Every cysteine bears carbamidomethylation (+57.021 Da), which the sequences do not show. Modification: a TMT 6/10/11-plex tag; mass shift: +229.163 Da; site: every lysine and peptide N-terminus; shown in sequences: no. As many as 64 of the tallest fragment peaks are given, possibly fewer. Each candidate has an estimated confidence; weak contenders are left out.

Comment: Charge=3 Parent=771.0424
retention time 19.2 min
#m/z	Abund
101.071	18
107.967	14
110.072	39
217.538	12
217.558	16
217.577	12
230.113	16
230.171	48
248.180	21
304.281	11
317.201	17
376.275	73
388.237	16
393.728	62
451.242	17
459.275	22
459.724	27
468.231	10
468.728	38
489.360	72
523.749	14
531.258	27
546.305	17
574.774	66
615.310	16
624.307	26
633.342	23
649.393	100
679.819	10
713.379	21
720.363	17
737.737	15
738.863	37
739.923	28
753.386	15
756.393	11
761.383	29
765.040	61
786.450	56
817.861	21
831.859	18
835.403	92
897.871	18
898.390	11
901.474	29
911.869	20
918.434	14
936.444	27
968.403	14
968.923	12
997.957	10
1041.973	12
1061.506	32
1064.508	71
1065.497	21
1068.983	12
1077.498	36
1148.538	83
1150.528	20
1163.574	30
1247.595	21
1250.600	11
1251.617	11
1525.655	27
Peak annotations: 376.275 [y1 +K], 489.360 [y2 +L], 649.393 [y3 +C], 786.450 [y4 +H], 393.728 [y4(2+)], 901.474 [y5 +D], 451.242 [y5(2+)], 1061.506 [y6 +C], 531.258 [y6(2+)], 1148.538 [y7 +S], 574.774 [y7(2+)], 1247.595 [y8 +V], 624.307 [y8(2+)], 738.863 [y10(2+) +TQ], 997.957 [y16(2+)], 317.201 [b1 +S], 388.237 [b2 +A], 459.275 [b3 +A], 546.305 [b4 +S], 633.342 [b5 +S], 720.363 [b6 +S], 835.403 [b7 +D], 936.444 [b8 +T], 1064.508 [b9 +Q], 1163.574 [b10 +V], 1250.600 [b11 +S], 1525.655 [b13 +CD], 831.859 [b14(2+) +H], 911.869 [b15(2+) +C], 615.310 [y8-H2O(2+)], 679.819 [y9-NH3(2+)], 918.434 [b8-H2O], 765.040 [parent-H2O(3+)], 230.113 [internal TQ], 101.071 [Q immonium], 110.072 [H immonium], 230.171 [whole tag]
Rank 1: SAASSSDTQVSCDHCLK
Reliability: confident, 99%
Share of listed intensity explained: 74%
Bond coverage: 16 of 16
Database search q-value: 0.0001
From protein: E3 ubiquitin/ISG15 ligase TRIM25 (Trim25, Q6P7B3)
Organism: Rattus norvegicus
Measured neutral mass: 2310.105 Da

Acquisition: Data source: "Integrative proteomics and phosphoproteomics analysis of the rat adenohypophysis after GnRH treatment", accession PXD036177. In terms of species, the sample is from Rattus norvegicus. Sample conditions: material: adenohypophysis; multiplexed conditions: negative control and GnRH (gonadorelin) treated. Enzymatic digestion was performed using trypsin. These are HCD spectra acquired on Q Exactive HF.